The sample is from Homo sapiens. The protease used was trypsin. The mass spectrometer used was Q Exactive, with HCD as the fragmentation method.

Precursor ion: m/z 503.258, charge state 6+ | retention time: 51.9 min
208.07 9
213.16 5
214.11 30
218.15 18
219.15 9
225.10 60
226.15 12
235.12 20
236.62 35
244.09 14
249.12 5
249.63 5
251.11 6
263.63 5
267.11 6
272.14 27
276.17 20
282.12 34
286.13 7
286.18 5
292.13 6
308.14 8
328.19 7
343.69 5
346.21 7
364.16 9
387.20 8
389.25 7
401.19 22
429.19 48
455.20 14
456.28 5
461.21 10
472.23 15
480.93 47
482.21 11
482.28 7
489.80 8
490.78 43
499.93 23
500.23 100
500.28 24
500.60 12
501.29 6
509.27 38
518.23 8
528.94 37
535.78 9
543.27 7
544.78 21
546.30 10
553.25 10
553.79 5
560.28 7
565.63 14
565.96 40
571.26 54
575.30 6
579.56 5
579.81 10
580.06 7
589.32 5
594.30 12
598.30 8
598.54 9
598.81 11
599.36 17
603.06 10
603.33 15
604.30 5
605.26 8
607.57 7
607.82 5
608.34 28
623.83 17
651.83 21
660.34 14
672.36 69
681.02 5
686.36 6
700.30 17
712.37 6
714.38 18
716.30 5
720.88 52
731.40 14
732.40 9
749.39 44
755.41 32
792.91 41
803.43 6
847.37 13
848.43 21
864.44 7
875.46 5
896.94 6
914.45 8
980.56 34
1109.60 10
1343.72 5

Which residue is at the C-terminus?
Lysine, written K.

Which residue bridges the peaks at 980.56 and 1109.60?
Here the gap is 129.04, a match for glutamate (E) with its residue mass of 129.04.

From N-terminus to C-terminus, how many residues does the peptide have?
It has 27 residues.

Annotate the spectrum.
{"218.15": "y2 +AK", "346.21": "y3 +Q", "509.27": "y4 +Y", "608.34": "y5 +V", "755.41": "y6 +F", "980.56": "y8 +PK", "490.78": "y8^2", "1109.60": "y9 +E", "623.83": "y10^2 +H", "672.36": "y11^2 +P", "720.88": "y12^2 +P", "480.93": "y12^3", "749.39": "y13^2 +G", "499.93": "y13^3", "792.91": "y14^2 +S", "528.94": "y14^3", "914.45": "y16^2 +DQ", "225.10": "b2 +SH", "282.12": "b3 +G", "429.19": "b4 +F", "500.23": "b5 +A", "571.26": "b6 +A", "286.13": "b6^2", "700.30": "b7 +E", "847.37": "b8 +F", "544.78": "b10^2 +KL", "651.83": "b12^2 +VD", "546.30": "y9-18^2", "712.37": "y12-17^2", "848.43": "y15-17^2", "482.21": "b5-18", "553.25": "b6-18", "535.78": "b10-18^2", "401.19": "a4", "472.23": "a5", "213.16": "int. LV", "226.15": "int. PK", "235.12": "int. PH", "244.09": "int. DQ", "267.11": "int. HE", "276.17": "int. FK", "292.13": "int. YQ", "364.16": "int. PHE", "389.25": "int. FKL", "456.28": "int. KLVD", "461.21": "int. PPHE", "686.36": "int. PPHEPK"}

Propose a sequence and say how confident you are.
{"SHGFAAEFKLVDQSGPPHEPKFVYQAK": "confident"}

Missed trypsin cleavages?
Cleavage was missed after K9 and K21, for a total of 2.

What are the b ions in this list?
b2, b3, b4, b5, b6, b7, b8, b10 and b12.